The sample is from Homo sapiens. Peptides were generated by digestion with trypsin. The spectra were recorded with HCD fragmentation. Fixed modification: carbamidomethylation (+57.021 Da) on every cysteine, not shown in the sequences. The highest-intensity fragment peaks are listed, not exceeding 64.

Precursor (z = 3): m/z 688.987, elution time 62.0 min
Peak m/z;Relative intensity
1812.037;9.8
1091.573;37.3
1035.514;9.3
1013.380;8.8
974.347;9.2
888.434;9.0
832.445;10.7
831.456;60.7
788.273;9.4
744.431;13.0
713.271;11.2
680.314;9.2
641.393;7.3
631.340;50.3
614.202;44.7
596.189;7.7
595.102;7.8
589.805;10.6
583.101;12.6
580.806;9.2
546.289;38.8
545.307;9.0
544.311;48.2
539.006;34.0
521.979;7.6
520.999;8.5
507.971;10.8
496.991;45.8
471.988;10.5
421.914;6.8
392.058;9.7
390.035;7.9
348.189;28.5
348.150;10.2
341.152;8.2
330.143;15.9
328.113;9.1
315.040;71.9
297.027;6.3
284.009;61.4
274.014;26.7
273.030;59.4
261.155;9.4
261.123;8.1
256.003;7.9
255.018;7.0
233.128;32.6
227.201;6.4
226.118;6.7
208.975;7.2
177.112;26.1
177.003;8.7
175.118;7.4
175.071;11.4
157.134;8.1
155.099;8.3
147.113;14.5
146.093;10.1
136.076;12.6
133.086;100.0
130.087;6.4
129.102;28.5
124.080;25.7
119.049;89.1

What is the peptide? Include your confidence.
#1 SSPDDGNDVSPYSLSPVSNK, 0.99

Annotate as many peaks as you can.
| m/z | ion |
|---|---|
| 129.10 | y1-18 |
| 130.09 | y1-17 |
| 136.08 | Imm-Y |
| 147.11 | y1 |
| 175.07 | b2 |
| 261.16 | y2 |
| 328.11 | int(PDD) |
| 348.19 | y3 |
| 544.31 | y5 |
| 546.29 | y10^2+ |
| 580.81 | y11-18^2+ |
| 589.81 | y11^2+ |
| 614.20 | int(PDDGND) |
| 631.34 | y6 |
| 744.43 | y7 |
| 788.27 | b8 |
| 831.46 | y8 |
| 1091.57 | y10 |